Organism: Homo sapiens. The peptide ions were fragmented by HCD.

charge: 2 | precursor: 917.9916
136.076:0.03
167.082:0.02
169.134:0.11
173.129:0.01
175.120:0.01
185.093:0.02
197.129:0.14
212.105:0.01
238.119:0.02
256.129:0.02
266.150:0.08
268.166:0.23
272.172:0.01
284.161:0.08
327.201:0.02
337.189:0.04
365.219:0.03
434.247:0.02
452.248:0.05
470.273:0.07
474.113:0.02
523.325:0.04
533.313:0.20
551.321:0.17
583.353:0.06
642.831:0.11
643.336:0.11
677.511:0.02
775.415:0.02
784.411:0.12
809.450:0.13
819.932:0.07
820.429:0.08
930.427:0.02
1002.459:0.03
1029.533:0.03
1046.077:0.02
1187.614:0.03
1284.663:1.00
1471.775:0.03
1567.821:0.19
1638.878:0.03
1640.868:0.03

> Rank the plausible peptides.
PVAPSVPASGYPELPTPR (secure, 99%)

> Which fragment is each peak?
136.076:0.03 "immonium Y"
167.082:0.02 "internal-PS-H2O"
169.134:0.11 "a2"
173.129:0.01 "unassigned"
175.120:0.01 "y1"
185.093:0.02 "internal-PS"
197.129:0.14 "b2"
212.105:0.01 "unassigned"
238.119:0.02 "internal-APS-H2O"
256.129:0.02 "internal-APS"
266.150:0.08 "internal-PSV-H2O"
268.166:0.23 "b3"
272.172:0.01 "y2"
284.161:0.08 "internal-PSV"
327.201:0.02 "unassigned"
337.189:0.04 "unassigned"
365.219:0.03 "b4"
434.247:0.02 "b5-H2O"
452.248:0.05 "b5"
470.273:0.07 "y4"
474.113:0.02 "unassigned"
523.325:0.04 "a6"
533.313:0.20 "b6-H2O"
551.321:0.17 "b6"
583.353:0.06 "y5"
642.831:0.11 "y12++"
643.336:0.11 "y12++ 13C"
677.511:0.02 "unassigned"
775.415:0.02 "y15-H2O++"
784.411:0.12 "y15++"
809.450:0.13 "y7"
819.932:0.07 "y16++"
820.429:0.08 "y16++ 13C"
930.427:0.02 "unassigned"
1002.459:0.03 "unassigned"
1029.533:0.03 "y9"
1046.077:0.02 "unassigned"
1187.614:0.03 "y11"
1284.663:1.00 "y12"
1471.775:0.03 "unassigned"
1567.821:0.19 "y15"
1638.878:0.03 "y16"
1640.868:0.03 "unassigned"

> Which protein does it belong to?
Baculoviral IAP repeat-containing protein 7 (BIRC7, Q96CA5), residues 188 to 205.

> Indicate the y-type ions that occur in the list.
y1, y2, y4, y5, y7, y9, y11, y12, y15 and y16.

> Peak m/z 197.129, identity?
The ion observed at m/z 197.129 is b2. It represents the first 2 residues (PV), charge 1+.

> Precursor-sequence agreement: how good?
A theoretical m/z of 917.9885 puts the error at +3.3 ppm.